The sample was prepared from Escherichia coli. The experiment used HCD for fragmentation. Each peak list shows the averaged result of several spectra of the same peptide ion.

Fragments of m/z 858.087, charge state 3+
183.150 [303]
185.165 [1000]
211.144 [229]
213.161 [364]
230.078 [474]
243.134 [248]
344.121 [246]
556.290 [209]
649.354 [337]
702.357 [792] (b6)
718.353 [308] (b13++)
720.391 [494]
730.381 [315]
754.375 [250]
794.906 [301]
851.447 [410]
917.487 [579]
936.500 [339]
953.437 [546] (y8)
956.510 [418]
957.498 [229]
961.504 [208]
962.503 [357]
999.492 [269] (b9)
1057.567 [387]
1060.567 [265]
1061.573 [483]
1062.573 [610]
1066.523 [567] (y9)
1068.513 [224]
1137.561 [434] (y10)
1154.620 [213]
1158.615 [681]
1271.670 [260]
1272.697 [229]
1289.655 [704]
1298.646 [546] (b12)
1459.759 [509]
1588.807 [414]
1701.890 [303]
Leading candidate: RVPAYDPEAVAEHAIGMMMTLNR
Confidence: strong
Molecular formula: C110H178N32O33S3
Calculated monoisotopic mass: 2571.2396 Da
Share of listed intensity explained: 22%
Cleavages seen: 6 of 22
Residues whose order the peaks leave open: R1-D6, P7-A9, V10-E12, G16-R23